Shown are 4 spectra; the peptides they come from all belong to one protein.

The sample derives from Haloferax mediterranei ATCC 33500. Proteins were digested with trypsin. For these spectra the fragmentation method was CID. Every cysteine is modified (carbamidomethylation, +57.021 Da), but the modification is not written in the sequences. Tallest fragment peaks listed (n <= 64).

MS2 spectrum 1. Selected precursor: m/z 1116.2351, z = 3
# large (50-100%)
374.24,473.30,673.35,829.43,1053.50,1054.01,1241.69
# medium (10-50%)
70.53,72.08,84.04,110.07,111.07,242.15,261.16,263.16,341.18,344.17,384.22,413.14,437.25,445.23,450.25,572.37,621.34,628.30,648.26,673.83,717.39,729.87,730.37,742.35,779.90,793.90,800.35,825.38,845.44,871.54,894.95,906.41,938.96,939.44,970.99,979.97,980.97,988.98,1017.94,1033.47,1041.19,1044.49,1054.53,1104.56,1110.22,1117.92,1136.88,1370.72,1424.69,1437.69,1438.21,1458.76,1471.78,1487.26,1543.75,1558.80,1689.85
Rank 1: IDVHYNPGHIQAIQAMSTEPTGDWLVVLNK - almost certain
Matched peaks:
  1054.01 b19++ iso1
  1241.69 y11+
  829.43 b15++
  473.30 y4+
  673.35 b12++
  1053.50 b19++
  374.24 y3+
  261.16 y2+
  793.90 b14++
  730.37 b13++ iso1
  729.87 b13++
  621.34 y11++
  894.95 b16++
  1044.49 b19-H2O++
  1543.75 b28++
  742.35 b6+
  1558.80 y14+
  110.07 imm H
  628.30 b5+
  1110.22 parent-H2O+++
  1033.47 b9+
  988.98 b18++
  72.08 imm V
  1471.78 y13+
  1689.85 y15+
  1370.72 y12+
  1458.76 b13+
  1487.26 b27++
  572.37 y5+
  450.25 int. HIQA
  845.44 y15++
  779.90 y14++
  979.97 b18-H2O++
  871.54 y7+
  1437.69 b26++

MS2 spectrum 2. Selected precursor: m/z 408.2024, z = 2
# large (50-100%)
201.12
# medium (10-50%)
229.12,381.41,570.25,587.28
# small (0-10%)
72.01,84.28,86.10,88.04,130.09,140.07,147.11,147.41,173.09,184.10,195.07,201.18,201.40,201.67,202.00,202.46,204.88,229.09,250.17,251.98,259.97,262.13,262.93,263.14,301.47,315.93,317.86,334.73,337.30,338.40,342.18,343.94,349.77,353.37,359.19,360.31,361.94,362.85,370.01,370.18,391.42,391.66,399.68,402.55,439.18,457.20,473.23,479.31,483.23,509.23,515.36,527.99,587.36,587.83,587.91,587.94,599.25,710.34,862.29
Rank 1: DINNPDK - highly likely
Matched peaks:
  201.12 a2+
  587.28 y5+
  570.25 y5-NH3+
  229.12 b2+
  399.68 parent-NH3++
  147.11 y1+
  359.19 y3+
  229.09 int. NN
  88.04 imm D
  473.23 y4+
  130.09 y1-NH3+
  86.10 imm L/I
  342.18 int. INN
  457.20 b4+

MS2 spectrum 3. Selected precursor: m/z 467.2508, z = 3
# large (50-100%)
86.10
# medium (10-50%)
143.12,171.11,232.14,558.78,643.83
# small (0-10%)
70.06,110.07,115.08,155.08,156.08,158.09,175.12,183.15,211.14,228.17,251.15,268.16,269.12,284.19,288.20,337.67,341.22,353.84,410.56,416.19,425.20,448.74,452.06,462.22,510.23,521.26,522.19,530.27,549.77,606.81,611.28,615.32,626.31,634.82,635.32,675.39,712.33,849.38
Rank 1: LGLGPLHTTYDGR - almost certain
Matched peaks:
  86.10 imm L/I
  643.83 y12++
  558.78 y10++
  171.11 b2+
  232.14 y2+
  143.12 a2+
  615.32 y11++
  530.27 y9++
  712.33 y6+
  110.07 imm H
  425.20 y7++
  635.32 y12-NH3++
  155.08 int. GP
  611.28 y5+
  284.19 b3+
  849.38 y7+
  416.19 y7-H2O++
  634.82 y12-H2O++
  549.77 y10-H2O++
  521.26 y9-H2O++
  510.23 y4+
  70.06 imm P
  251.15 int. LH
  341.22 b4+
  158.09 y1-NH3+
  175.12 y1+
  606.81 y11-NH3++

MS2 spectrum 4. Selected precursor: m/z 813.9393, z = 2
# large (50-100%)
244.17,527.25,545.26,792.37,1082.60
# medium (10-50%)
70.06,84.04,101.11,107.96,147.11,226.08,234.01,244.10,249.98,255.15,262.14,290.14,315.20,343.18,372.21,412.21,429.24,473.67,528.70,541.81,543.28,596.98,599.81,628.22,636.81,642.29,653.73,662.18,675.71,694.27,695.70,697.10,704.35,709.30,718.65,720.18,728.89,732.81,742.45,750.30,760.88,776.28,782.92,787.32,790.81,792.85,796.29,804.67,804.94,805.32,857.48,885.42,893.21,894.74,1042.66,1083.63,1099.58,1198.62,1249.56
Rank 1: LGTASDPKDTIVGQPK - almost certain
Matched peaks:
  527.25 b6-H2O+
  1082.60 y10+
  244.17 y2+
  545.26 b6+
  541.81 y10++
  728.89 y14++
  742.45 y7+
  599.81 b12++
  804.94 parent-H2O++
  101.11 imm K
  885.42 b9+
  147.11 y1+
  1099.58 b11+
  70.06 imm P
  429.24 y8++
  84.04 imm Q-NH3
  1198.62 b12+
  857.48 y8+

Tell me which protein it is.
Nitrous-oxide reductase (nosZ, I3R9L6).

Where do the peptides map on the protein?
DINNPDK (245-251), LGTASDPKDTIVGQPK (393-408), LGLGPLHTTYDGR (409-421), IDVHYNPGHIQAIQAMSTEPTGDWLVVLNK (457-486).

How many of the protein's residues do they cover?
66 of 670 residues; coverage 10%.